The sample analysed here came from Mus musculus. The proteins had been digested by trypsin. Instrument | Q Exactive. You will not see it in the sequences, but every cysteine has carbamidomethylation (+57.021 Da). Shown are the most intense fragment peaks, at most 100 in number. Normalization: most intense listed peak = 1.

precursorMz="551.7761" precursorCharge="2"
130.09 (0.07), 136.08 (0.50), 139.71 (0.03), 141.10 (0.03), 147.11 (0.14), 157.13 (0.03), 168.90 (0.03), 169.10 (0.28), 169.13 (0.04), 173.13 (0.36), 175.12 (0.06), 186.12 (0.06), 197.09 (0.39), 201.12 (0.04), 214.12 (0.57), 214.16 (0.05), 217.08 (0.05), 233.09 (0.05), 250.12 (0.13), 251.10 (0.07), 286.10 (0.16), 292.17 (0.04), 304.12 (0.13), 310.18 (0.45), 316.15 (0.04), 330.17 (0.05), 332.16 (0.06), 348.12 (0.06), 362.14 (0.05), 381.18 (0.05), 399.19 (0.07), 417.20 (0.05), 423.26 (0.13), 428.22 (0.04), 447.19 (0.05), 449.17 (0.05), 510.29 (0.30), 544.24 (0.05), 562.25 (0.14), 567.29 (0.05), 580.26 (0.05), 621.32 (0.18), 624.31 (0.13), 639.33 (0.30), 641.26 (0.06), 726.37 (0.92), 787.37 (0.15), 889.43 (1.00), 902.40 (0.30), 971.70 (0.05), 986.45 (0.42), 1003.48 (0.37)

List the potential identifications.
1. VNYSESLYK	99%

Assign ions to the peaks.
889.43 y7, 726.37 y6, 214.12 b2, 136.08 Imm-Y, 310.18 y2, 986.45 y8-NH3, 197.09 b2-NH3, 1003.48 y8, 173.13 SL-CO internal, 510.29 y4, 639.33 y5, 621.32 y5-H2O, 286.10 SES-H2O internal, 147.11 y1, 304.12 SES internal, 423.26 y3, 130.09 y1-NH3, 251.10 YS internal, 186.12 a2, 330.17 ESL internal, 233.09 YS-H2O internal, 217.08 SE internal, 417.20 SESL internal, 447.19 b4-NH3, 292.17 y2-H2O, 201.12 SL internal

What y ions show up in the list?
y1, y2, y3, y4, y5, y6, y7 and y8.

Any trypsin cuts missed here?
It has none.

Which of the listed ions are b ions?
b2.

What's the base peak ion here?
For m/z 889.43, the assignment is y7: the last 7 residues (YSESLYK), charge 1+.